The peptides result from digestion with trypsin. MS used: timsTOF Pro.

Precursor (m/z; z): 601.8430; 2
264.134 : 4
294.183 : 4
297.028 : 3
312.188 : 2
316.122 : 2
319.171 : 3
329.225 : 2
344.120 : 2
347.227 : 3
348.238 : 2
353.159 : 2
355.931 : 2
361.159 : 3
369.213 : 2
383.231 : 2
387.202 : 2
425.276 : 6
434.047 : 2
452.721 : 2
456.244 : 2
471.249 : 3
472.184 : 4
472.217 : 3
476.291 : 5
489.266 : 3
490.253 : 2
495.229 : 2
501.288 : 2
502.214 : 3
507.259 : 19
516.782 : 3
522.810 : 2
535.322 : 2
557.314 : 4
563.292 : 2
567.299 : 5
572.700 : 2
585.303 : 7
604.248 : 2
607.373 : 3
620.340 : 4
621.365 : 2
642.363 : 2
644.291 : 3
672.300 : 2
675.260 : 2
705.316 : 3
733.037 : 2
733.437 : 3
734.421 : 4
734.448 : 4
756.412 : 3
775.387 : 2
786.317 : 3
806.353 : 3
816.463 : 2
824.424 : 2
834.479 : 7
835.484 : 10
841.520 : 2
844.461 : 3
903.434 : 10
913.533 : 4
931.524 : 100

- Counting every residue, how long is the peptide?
  Length: 11 residues.

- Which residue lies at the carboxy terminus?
  K = lysine.

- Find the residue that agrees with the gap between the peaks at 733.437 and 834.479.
  Taking the difference yields 101.042, in agreement with threonine (T), residue mass 101.048.

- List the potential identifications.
  ASLPTLIC(cam)LSK
Confidence in the match: 99%

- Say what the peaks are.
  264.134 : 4 ?
294.183 : 4 ?
297.028 : 3 ?
312.188 : 2 ?
316.122 : 2 ?
319.171 : 3 ?
329.225 : 2 ?
344.120 : 2 ?
347.227 : 3 y3
348.238 : 2 ?
353.159 : 2 ?
355.931 : 2 ?
361.159 : 3 ?
369.213 : 2 b4
383.231 : 2 ?
387.202 : 2 ?
425.276 : 6 LPTL internal
434.047 : 2 ?
452.721 : 2 ?
456.244 : 2 ?
471.249 : 3 ?
472.184 : 4 ?
472.217 : 3 ?
476.291 : 5 ?
489.266 : 3 ?
490.253 : 2 ?
495.229 : 2 ?
501.288 : 2 ?
502.214 : 3 ?
507.259 : 19 y4
516.782 : 3 ?
522.810 : 2 y9 2+
535.322 : 2 ?
557.314 : 4 y10-H2O 2+
563.292 : 2 ?
567.299 : 5 ?
572.700 : 2 ?
585.303 : 7 PTLIC(cam) internal
604.248 : 2 ?
607.373 : 3 ?
620.340 : 4 y5
621.365 : 2 ?
642.363 : 2 ?
644.291 : 3 ?
672.300 : 2 ?
675.260 : 2 ?
705.316 : 3 ?
733.037 : 2 ?
733.437 : 3 y6
734.421 : 4 ?
734.448 : 4 ?
756.412 : 3 ?
775.387 : 2 ?
786.317 : 3 ?
806.353 : 3 ?
816.463 : 2 y7-H2O
824.424 : 2 ?
834.479 : 7 y7
835.484 : 10 ?
841.520 : 2 ?
844.461 : 3 ?
903.434 : 10 ?
913.533 : 4 y8-H2O
931.524 : 100 y8

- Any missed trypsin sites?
  There are none.

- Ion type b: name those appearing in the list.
  b4.